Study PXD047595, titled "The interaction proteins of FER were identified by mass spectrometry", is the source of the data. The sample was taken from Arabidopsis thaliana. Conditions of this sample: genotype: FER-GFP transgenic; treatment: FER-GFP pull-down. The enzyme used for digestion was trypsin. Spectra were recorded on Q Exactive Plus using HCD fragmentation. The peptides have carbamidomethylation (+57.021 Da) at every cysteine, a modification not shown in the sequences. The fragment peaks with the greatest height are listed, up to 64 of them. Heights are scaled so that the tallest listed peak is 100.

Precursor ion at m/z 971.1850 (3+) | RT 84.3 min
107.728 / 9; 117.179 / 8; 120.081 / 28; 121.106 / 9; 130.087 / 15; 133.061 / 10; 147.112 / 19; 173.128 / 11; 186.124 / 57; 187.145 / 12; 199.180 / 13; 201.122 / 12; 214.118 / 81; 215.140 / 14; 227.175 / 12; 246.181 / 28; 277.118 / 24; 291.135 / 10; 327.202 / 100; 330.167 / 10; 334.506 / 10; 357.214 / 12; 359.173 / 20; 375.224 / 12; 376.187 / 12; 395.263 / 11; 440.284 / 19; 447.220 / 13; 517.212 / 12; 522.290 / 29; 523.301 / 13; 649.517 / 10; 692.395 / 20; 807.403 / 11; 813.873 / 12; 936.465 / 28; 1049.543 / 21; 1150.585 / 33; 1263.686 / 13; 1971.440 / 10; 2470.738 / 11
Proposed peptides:
  NVLIFDLGGGTFDVSLLTIEEGVFEVK (prob. 90%)
Formula: C135H211N29O42 | Calculated monoisotopic mass: 2910.5266 Da | Intensity explained: 74% | Backbone bonds with an ion: 11 of 26 | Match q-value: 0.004
What each peak is: 327.202 is b3, 214.118 is b2, 186.124 is a2, 1150.585 is y10, 522.290 is y4, 936.465 is y8, 246.181 is y2, 120.081 is immonium F, 277.118 is internal FE, 1049.543 is y9, 440.284 is b4, 147.112 is y1, 130.087 is y1-NH3, 215.140 is internal LT, 199.180 is internal LI-CO, 1263.686 is y11, 357.214 is y3-H2O, 187.145 is internal LT-CO, 227.175 is internal LI, 201.122 is internal SL, 376.187 is internal IFD, 375.224 is y3, 173.128 is internal SL-CO